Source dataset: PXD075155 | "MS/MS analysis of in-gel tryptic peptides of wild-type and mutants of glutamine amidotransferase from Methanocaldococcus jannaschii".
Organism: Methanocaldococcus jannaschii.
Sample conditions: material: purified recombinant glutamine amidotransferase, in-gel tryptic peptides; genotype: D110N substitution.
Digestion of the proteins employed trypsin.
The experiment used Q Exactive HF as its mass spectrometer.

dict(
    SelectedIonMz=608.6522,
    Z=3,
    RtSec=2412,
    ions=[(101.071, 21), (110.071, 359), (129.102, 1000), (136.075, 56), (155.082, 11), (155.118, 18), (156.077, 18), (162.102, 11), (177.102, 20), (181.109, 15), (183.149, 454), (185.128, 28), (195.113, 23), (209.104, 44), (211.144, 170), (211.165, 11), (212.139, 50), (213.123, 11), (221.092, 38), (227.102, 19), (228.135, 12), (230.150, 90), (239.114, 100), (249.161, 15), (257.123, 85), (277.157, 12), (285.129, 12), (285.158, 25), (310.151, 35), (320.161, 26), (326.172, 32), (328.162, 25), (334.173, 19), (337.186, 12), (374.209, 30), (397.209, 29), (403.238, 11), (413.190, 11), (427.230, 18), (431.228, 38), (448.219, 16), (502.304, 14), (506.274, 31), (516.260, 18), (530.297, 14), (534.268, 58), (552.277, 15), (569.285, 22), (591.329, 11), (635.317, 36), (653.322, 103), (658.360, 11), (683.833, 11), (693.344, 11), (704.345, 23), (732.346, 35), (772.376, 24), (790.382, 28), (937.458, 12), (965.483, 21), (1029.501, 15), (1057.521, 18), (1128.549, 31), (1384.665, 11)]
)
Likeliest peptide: TKPIYGVQFHPEVAHT
ID confidence: near certain, 98%
Other candidates: -
PTMs: none; Calculated mass: 1822.9366 Da; Error: -1.0 ppm; Intensity explained: 38%; Protein: GMP synthase [glutamine-hydrolyzing] subunit A (guaAA, Q58970); Protein positions: 154-169; Species: Methanocaldococcus jannaschii; Precursor neutral mass: 1822.935 Da; Specificity: one end was not made by the enzyme; Order not shown by the fragments: T1-K2, P3-I4, Y5-Q8, P11-E12, H15-T16
Peak identities: 257.12 -> y2, 328.16 -> y3, 427.23 -> y4, 653.32 -> y6, 790.38 -> y7, 937.46 -> y8, 1384.67 -> y12, 230.15 -> b2, 239.11 -> y2-H2O, 310.15 -> y3-H2O, 635.32 -> y6-H2O, 772.38 -> y7-H2O, 683.83 -> y12-H2O^2, 212.14 -> b2-H2O, 213.12 -> b2-NH3, 285.16 -> int. GVQ, 320.16 -> int. YGV, 326.17 -> int. PEV, 374.21 -> int. PIY, 397.21 -> int. PEVA, 413.19 -> int. QFH, 431.23 -> int. PIYG, 448.22 -> int. YGVQ, 502.30 -> int. KPIY, 530.30 -> int. PIYGV, 534.27 -> int. PEVAH, 658.36 -> int. PIYGVQ, 101.07 -> imm Q, 110.07 -> imm H, 136.08 -> imm Y